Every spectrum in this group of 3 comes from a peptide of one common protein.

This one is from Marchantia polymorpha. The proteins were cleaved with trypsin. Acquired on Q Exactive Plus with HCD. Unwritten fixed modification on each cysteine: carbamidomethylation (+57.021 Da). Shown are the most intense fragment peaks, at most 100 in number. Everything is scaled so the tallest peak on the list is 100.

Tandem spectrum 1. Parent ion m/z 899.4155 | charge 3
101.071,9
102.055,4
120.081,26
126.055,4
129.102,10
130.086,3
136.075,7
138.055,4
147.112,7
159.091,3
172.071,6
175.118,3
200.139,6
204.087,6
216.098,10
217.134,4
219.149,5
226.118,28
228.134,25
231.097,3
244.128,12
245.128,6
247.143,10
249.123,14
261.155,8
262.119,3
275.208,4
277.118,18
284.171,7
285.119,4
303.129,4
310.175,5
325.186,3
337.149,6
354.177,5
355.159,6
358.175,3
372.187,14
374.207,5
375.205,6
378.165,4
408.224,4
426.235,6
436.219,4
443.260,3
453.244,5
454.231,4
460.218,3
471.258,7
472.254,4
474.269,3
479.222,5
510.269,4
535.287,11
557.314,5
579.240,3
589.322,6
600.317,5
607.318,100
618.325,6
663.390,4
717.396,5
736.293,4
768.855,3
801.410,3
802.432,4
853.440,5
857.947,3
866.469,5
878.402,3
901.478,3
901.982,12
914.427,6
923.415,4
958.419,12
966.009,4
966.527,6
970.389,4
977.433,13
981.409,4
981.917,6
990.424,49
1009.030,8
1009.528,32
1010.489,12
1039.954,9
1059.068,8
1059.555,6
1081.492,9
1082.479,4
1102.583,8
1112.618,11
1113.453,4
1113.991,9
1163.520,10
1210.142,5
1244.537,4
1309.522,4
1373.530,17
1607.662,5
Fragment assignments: y1 +K 147.112, y2 +H 284.171, y4 +PE 510.269, y5 +P 607.318, y8 +SND 923.415, y10 +AS 1081.492, y11 +Y 1244.537, y14 +SEM(ox) 1607.662, y17++ +PFQ 990.424, y18++ +V 1039.954, b3 +GSV 244.128, b4 +Q 372.187, b5 +V 471.258, b6 +F 618.325, b7 +V 717.396, y1-H2O 129.102, y1-NH3 130.086, y17-CH4SO++ 958.419, y17-H2O++ 981.409, y17-NH3++ 981.917, b3-H2O 226.118, b4-H2O 354.177, b4-NH3 355.159, b5-H2O 453.244, b5-NH3 454.231, b6-H2O 600.317, a5 443.260, int. VQ-CO 200.139, int. QS 216.098, int. PF-CO 217.134, int. VF-CO 219.149, int. VQ 228.134, int. PF 245.128, int. VF 247.143, int. QVF 375.205, int. PFQS 460.218, int. VPFQ 472.254, int. VQVF 474.269, int. PFQSEM(ox) 736.293, imm Q 101.071, imm E 102.055, imm F 120.081, imm Y 136.075
Putative peptide: GSVQVFVPFQSEM(ox)YASSNDPPEHK - 0.99

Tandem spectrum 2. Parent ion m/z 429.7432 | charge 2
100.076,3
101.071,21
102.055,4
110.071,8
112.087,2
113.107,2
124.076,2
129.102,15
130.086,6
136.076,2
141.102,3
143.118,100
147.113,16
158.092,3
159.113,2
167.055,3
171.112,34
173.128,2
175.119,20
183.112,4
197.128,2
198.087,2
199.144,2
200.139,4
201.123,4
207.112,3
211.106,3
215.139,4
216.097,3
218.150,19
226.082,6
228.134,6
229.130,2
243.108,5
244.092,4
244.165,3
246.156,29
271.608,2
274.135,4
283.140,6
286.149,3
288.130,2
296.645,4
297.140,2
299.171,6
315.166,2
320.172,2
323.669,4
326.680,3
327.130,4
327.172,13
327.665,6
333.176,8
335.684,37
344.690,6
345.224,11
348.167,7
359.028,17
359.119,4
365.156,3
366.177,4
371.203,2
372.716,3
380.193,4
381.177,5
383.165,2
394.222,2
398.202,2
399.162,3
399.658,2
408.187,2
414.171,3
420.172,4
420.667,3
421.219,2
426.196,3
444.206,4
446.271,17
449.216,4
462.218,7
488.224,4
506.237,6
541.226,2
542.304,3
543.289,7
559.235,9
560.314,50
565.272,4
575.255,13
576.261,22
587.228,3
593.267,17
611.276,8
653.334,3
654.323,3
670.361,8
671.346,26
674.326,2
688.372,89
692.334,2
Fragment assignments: y1 +R 175.119, y2 +A 246.156, y3 +V 345.224, y4 +T 446.271, y5 +N 560.314, y6 +Q 688.372, y6++ 344.690, y7++ +V 394.222, b2 +AV 171.112, b3 +Q 299.171, y1-NH3 158.092, y2-NH3 229.130, y5-H2O 542.304, y5-NH3 543.289, y6-H2O 670.361, y6-NH3 671.346, y6-H2O++ 335.684, a2 143.118, int. TV-CO 173.128, int. TV-H2O 183.112, int. NT-H2O 198.087, int. VQ-CO 200.139, int. TV 201.123, int. NT 216.097, int. VQ 228.134, int. QN 243.108, int. NTV 315.166, imm Q 101.071, imm R-NH3 112.087
Putative peptide: AVQNTVAR - 0.99

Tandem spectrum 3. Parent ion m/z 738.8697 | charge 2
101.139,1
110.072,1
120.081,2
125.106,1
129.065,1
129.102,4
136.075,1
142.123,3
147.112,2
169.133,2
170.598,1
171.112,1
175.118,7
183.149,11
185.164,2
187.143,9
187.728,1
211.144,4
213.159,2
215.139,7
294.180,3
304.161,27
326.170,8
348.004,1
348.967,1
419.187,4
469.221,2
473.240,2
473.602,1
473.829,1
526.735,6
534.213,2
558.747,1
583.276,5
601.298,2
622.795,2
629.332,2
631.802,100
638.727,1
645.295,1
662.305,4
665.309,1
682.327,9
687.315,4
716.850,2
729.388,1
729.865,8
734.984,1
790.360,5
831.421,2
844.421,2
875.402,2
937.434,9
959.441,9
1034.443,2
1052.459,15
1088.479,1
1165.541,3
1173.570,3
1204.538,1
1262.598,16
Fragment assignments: y1 +R 175.118, y2 +E 304.161, y3 +D 419.187, y4 +D 534.213, y5 +K 662.305, y6 +Q 790.360, y7 +F 937.434, y7++ 469.221, y8 +D 1052.459, y8++ 526.735, y9 +I 1165.541, y9++ 583.276, y10 +P 1262.598, y10++ 631.802, y11++ +T 682.327, b2 +LT 215.139, b10 1173.570, y8-H2O 1034.443, y10-H2O++ 622.795, b3-H2O 294.180, a2 187.143, precursor-H2O++ 729.865, int. PI-CO 183.149, int. PI 211.144, int. PID 326.170, int. PIDF 473.240, int. PIDFQ 601.298, int. PIDFQK 729.388, imm F 120.081
Putative peptide: LTPIDFQKDDER - 0.99

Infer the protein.
Ubiquitin-activating enzyme E1 C-terminal domain-containing protein (AXG93_2036s1040, A0A176VYH8).

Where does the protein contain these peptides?
GSVQVFVPFQSEMYASSNDPPEHK (642-665), LTPIDFQKDDER (892-903), AVQNTVAR (989-996).

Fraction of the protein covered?
The protein has 1105 residues and they cover 44 of them (4%).